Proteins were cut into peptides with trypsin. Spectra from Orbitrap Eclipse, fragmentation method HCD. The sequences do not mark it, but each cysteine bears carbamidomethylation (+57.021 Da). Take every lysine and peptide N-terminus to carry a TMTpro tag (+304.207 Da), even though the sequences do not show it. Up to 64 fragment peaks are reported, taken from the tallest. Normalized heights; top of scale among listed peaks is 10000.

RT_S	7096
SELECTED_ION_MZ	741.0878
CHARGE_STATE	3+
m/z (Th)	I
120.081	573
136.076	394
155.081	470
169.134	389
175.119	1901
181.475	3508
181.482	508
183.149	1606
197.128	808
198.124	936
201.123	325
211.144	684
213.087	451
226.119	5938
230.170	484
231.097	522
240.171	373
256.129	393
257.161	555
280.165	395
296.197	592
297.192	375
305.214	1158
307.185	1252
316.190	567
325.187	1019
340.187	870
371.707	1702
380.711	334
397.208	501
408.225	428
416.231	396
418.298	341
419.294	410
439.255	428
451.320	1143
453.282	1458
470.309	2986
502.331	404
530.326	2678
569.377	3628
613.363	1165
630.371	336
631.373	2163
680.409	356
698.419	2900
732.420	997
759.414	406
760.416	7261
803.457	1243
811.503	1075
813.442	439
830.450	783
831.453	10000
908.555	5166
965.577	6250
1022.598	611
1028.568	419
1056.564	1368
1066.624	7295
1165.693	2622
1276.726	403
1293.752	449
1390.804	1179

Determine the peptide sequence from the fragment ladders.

A precursor at m/z 741.0878 with charge 3+ means a neutral mass of 2220.242 Da.

y series, reading in from the C-terminus, initial value water plus a proton (19.018):
y1 175.119: +156.101 = R
y(n) 470.309: +295.190 = a stretch of undetermined residues
y(n) 569.377: +99.068 = V
y(n) 698.419: +129.042 = E
y(n) 811.503: +113.084 = L/I
y(n) 908.555: +97.052 = P
y(n) 965.577: +57.022 = G
y(n) 1066.624: +101.047 = T
y(n) 1165.693: +99.069 = V
y(n) 1293.752: +128.059 = Q
y(n) 1390.804: +97.052 = P
The last y ion falls 830.44 short of MH+, which corresponds to a stretch of undetermined residues

b series from the N-terminal end, starting value H+ (1.007):
b2 530.326: +529.319 = a mass that would fit P + Q, after taking off the terminal +304.21
b3 631.373: +101.047 = T
b4 760.416: +129.043 = E
b5 831.453: +71.037 = A
b7 1056.564: +225.111 = a mass that would fit P + Q

Combined: <gap 529.319>TEAPQVTGPLEV<gap 295.190>R. These steps give only the mass of each gap. Read L as L or I.

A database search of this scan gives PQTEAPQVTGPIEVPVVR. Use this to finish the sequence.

529.319 Da is (+304.21)-PQ, whose residues add up to 529.318.
295.190 Da is PVV, whose residues add up to 295.190.
Total: 2220.244 Da calculated, 2220.242 Da from the precursor.

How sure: 99%
Annotation: 155.081 int GP | 169.134 int VP-CO | 175.119 y1 | 183.149 int PI-CO | 197.128 int VP | 198.124 int PQ-CO | 201.123 int VT | 211.144 int PI | 213.087 int TE-H2O | 226.119 int PQ | 231.097 int TE | 256.129 int TGP | 257.161 y2-NH3 | 296.197 int VPV | 305.214 tag ion | 325.187 int PQV | 340.187 int PIE | 397.208 int GPIE | 439.255 int PIEV | 453.282 y4-NH3 | 470.309 y4 | 502.331 a2 | 530.326 b2 | 569.377 y5 | 613.363 b3-H2O | 631.373 b3 | 680.409 y6-H2O | 698.419 y6 | 732.420 a4 | 760.416 b4 | 803.457 a5 | 811.503 y7 | 813.442 b5-H2O | 831.453 b5 | 908.555 y8 | 965.577 y9 | 1028.568 a7 | 1056.564 b7 | 1066.624 y10 | 1165.693 y11 | 1276.726 y12-NH3 | 1293.752 y12 | 1390.804 y13